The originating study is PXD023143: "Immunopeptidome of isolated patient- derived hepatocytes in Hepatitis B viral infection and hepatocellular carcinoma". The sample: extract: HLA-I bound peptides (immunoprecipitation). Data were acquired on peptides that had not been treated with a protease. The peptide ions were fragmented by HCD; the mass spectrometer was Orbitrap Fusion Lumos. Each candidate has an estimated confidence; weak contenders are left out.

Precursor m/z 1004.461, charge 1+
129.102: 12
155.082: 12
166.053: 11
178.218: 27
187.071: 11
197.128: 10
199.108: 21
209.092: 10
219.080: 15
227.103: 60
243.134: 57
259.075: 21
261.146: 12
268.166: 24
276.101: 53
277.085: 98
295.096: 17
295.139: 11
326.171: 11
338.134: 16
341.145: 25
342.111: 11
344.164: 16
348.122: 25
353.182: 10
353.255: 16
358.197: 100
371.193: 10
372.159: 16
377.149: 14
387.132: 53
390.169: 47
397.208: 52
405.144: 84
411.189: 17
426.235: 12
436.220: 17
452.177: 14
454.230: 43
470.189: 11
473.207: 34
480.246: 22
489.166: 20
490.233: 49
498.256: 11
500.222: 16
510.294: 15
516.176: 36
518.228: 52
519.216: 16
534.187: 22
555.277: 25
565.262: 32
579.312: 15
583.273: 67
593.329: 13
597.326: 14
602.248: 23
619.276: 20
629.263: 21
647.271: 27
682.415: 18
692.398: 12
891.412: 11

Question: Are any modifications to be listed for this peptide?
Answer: Yes. Modification list: oxidation on M3.

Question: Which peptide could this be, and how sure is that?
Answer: {"GAM(ox)ELEPEL": "almost certain"}

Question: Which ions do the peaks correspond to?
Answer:
  261.146 y2
  358.197 y3
  276.101 b3
  405.144 b4
  518.228 b5
  647.271 b6
  243.134 y2-18
  341.145 b4-64
  387.132 b4-18
  454.230 b5-64
  500.222 b5-18
  583.273 b6-64
  629.263 b6-18
  377.149 a4
  490.233 a5
  619.276 a6
  348.122 internal AM(ox)E
  372.159 internal M(ox)EL-18
  390.169 internal M(ox)EL
  519.216 internal M(ox)ELE

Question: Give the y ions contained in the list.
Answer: y2 and y3.

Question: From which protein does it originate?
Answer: Cytokine receptor-like factor 3 (CRLF3, Q8IUI8), residues 3 to 11.

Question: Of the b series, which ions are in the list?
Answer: b3, b4, b5 and b6.